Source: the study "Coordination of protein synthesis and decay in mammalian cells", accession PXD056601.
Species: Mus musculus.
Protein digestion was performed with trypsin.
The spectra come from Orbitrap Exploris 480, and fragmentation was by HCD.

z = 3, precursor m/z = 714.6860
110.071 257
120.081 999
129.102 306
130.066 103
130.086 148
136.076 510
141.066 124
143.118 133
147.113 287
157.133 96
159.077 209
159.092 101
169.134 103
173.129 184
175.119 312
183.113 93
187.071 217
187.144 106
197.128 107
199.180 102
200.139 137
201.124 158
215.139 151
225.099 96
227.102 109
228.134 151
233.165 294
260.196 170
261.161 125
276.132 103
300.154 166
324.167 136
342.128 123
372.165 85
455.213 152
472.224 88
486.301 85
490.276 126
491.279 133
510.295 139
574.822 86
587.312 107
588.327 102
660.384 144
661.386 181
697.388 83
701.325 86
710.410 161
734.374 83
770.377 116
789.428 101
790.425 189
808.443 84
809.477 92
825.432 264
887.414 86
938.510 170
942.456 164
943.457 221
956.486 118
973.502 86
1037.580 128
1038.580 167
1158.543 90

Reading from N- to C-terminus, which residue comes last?
Residue: lysine (K).

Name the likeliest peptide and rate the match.
GELVSHFLTSDMDSLSYLK (confidence 0.99)

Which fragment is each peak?
147.113 = y1 +K | 260.196 = y2 +L | 510.295 = y4 +SY | 710.410 = y6 +SL | 825.432 = y7 +D | 956.486 = y8 +M | 1158.543 = y10 +SD | 187.071 = b2 +GE | 300.154 = b3 +L | 770.377 = b7 | 129.102 = y1-H2O | 130.086 = y1-NH3 | 159.077 = a2 | 324.167 = VSH internal | 372.165 = SHF internal | 110.071 = immonium H | 120.081 = immonium F | 136.076 = immonium Y

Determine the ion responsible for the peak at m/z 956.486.
At m/z 956.486: y8, corresponding to the last 8 residues (MDSLSYLK), charge 1+.

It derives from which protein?
Transport and Golgi organization 2 homolog (Tango2, P54797), residues 89 to 107.

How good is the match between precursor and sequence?
Error +0.5 ppm vs. calculated m/z 714.6856.